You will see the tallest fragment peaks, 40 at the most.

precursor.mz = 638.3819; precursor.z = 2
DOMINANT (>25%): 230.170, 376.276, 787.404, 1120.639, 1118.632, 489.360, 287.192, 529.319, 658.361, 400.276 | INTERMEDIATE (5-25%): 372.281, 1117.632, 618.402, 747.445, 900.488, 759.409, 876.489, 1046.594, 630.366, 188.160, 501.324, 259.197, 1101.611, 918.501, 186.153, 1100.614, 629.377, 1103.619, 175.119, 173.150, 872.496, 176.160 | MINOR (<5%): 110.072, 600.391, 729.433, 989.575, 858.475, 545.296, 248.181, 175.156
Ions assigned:
- intact tag, 230.17
- a1, 259.20
- b1, 287.19
- a2, 372.28
- y1, 376.28
- b2, 400.28
- y2, 489.36
- a3, 501.32
- b3, 529.32
- y3-H2O, 600.39
- y3, 618.40
- p-H2O^2, 629.38
- a4, 630.37
- b4, 658.36
- y4-H2O, 729.43
- y4, 747.45
- a5, 759.41
- b5, 787.40
- y5-H2O, 858.48
- a6, 872.50
- y5, 876.49
- b6, 900.49
- y6, 989.58
Top candidate: [TMT6plex]-GLEEELK[TMT6plex] (weak, 50%) / [TMT6plex]-GIEEELK[TMT6plex] (weak, 50%)
Neutral mass: 1274.749 Da

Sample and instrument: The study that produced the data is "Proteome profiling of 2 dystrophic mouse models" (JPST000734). The sample was sourced from Mus musculus. Conditions of this sample: strain: C57BL/6 background; material: tibialis anterior muscle; health: mixed: healthy and Duchenne muscular dystrophy models; time: 16 weeks of age; multiplexed genotypes: wild type, mdx, mdx52 (3 mice each); fraction: IEF fraction 34. For digestion, trypsin was used. The mass spectrometer used was Q Exactive, with HCD as the fragmentation method.